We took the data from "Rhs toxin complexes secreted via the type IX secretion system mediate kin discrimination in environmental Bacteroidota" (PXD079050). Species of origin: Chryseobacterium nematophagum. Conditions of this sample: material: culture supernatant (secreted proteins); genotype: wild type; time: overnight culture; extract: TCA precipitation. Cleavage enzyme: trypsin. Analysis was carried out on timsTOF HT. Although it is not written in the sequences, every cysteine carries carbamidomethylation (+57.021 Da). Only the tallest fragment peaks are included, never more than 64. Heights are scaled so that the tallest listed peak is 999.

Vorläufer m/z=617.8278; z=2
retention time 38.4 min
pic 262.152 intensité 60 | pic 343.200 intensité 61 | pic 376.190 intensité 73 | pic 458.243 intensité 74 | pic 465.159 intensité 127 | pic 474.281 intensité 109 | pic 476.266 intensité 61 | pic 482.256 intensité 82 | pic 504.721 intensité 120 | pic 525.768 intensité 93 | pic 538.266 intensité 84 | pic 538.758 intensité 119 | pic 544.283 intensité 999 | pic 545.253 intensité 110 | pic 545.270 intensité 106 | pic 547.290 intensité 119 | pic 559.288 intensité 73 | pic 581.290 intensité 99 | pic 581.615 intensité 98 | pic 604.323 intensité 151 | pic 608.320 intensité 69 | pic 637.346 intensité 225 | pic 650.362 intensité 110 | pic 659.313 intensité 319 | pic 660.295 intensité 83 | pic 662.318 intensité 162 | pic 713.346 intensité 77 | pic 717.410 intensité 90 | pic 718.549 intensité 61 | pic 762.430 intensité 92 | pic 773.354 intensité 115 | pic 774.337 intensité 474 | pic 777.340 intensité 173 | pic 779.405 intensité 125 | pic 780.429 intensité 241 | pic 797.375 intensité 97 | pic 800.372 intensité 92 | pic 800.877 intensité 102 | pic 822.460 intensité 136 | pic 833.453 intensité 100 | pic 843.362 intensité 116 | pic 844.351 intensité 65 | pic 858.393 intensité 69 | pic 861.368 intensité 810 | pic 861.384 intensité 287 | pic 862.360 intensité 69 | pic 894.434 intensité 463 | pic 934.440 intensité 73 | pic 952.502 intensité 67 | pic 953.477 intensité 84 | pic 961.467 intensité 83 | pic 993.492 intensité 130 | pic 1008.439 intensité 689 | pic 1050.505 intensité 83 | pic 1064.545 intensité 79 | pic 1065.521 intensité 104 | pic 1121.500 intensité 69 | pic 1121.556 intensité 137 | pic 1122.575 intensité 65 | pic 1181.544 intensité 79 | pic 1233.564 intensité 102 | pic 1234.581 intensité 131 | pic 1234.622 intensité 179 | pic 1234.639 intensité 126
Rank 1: IGAVDESFAIGR
Confidence: 0.90
Molecular formula: C54H87N15O18; Calculated mass: 1233.6354 Da; Intensity explained: 12%; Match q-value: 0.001; Residues whose order the peaks leave open: S7-R12
Explained peaks:
pic 262.152 intensité 60 "none" | pic 343.200 intensité 61 "none" | pic 376.190 intensité 73 "none" | pic 458.243 intensité 74 "none" | pic 465.159 intensité 127 "none" | pic 474.281 intensité 109 "none" | pic 476.266 intensité 61 "none" | pic 482.256 intensité 82 "none" | pic 504.721 intensité 120 "none" | pic 525.768 intensité 93 "none" | pic 538.266 intensité 84 "none" | pic 538.758 intensité 119 "none" | pic 544.283 intensité 999 "none" | pic 545.253 intensité 110 "none" | pic 545.270 intensité 106 "none" | pic 547.290 intensité 119 "none" | pic 559.288 intensité 73 "none" | pic 581.290 intensité 99 "none" | pic 581.615 intensité 98 "none" | pic 604.323 intensité 151 "none" | pic 608.320 intensité 69 "none" | pic 637.346 intensité 225 "none" | pic 650.362 intensité 110 "y6" | pic 659.313 intensité 319 "none" | pic 660.295 intensité 83 "none" | pic 662.318 intensité 162 "none" | pic 713.346 intensité 77 "none" | pic 717.410 intensité 90 "none" | pic 718.549 intensité 61 "none" | pic 762.430 intensité 92 "none" | pic 773.354 intensité 115 "none" | pic 774.337 intensité 474 "none" | pic 777.340 intensité 173 "none" | pic 779.405 intensité 125 "y7" | pic 780.429 intensité 241 "none" | pic 797.375 intensité 97 "none" | pic 800.372 intensité 92 "none" | pic 800.877 intensité 102 "none" | pic 822.460 intensité 136 "none" | pic 833.453 intensité 100 "none" | pic 843.362 intensité 116 "none" | pic 844.351 intensité 65 "none" | pic 858.393 intensité 69 "none" | pic 861.368 intensité 810 "none" | pic 861.384 intensité 287 "none" | pic 862.360 intensité 69 "none" | pic 894.434 intensité 463 "y8" | pic 934.440 intensité 73 "none" | pic 952.502 intensité 67 "none" | pic 953.477 intensité 84 "none" | pic 961.467 intensité 83 "none" | pic 993.492 intensité 130 "y9" | pic 1008.439 intensité 689 "none" | pic 1050.505 intensité 83 "none" | pic 1064.545 intensité 79 "y10" | pic 1065.521 intensité 104 "none" | pic 1121.500 intensité 69 "none" | pic 1121.556 intensité 137 "y11" | pic 1122.575 intensité 65 "none" | pic 1181.544 intensité 79 "none" | pic 1233.564 intensité 102 "none" | pic 1234.581 intensité 131 "none" | pic 1234.622 intensité 179 "none" | pic 1234.639 intensité 126 "parent"